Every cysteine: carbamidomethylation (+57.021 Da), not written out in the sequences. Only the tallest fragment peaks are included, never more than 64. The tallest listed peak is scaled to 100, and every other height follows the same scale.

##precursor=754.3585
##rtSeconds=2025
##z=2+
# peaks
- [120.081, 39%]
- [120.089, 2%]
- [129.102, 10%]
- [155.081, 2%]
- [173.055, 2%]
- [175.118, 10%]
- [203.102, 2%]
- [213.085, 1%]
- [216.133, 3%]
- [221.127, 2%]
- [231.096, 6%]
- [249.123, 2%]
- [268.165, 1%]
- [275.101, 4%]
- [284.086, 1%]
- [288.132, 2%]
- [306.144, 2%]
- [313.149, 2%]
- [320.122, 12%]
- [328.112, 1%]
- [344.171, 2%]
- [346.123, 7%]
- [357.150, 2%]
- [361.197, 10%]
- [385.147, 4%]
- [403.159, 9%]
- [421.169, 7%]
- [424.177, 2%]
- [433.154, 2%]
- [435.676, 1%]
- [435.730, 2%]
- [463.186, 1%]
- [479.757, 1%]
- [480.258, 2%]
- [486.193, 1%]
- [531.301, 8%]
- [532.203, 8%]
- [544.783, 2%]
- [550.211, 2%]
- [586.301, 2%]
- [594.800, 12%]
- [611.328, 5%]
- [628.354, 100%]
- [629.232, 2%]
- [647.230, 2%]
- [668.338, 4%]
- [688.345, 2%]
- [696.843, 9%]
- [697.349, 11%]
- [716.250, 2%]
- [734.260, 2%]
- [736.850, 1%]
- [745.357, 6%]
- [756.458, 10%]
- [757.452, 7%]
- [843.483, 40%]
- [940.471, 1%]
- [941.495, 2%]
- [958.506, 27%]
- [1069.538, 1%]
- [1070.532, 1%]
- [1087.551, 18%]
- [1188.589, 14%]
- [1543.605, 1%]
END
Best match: N(+0.98)GFTEDSKPGIWR
ID confidence: near certain, 99%
PTMs: deamidation on N1 | Elemental formula: C67H98N18O22 | Precursor error: -5.2 ppm | Intensity explained: 86% | Backbone bonds with an ion: 10 of 12 | Precursor neutral mass: 1506.702 Da | Residues the ladder does not order: S7-K8, G10-I11
Labelled peaks: Imm-F at 120.081, internal PG at 155.081, b2 at 173.055, y1 at 175.118, internal TE-CO at 203.102, internal TE-H2O at 213.085, internal SK at 216.133, internal FT-CO at 221.127, internal TE at 231.096, internal FT at 249.123, internal PGI at 268.165, internal GFT-H2O at 288.132, internal GFT at 306.144, b3 at 320.122, internal TED-H2O at 328.112, y2-NH3 at 344.171, internal TED at 346.123, y2 at 361.197, b4-H2O at 403.159, b4 at 421.169, internal TEDS at 433.154, y8++ at 479.757, y8++ isotope at 480.258, y4 at 531.301, b5-H2O at 532.203, b5 at 550.211, y10++ at 594.800, y5-NH3 at 611.328, y5 at 628.354, b6-H2O at 647.230, y11++ at 668.338, y12++ at 696.843, y12++ isotope at 697.349, b7-H2O at 734.260, prec-H2O++ at 745.357, y7 at 843.483, y8 at 958.506, y9-H2O at 1069.538, y9-NH3 at 1070.532, y9 at 1087.551, y10 at 1188.589

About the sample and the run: The biological material was derived from Homo sapiens. Proteins were cut into peptides with trypsin. Method used for fragmentation: HCD.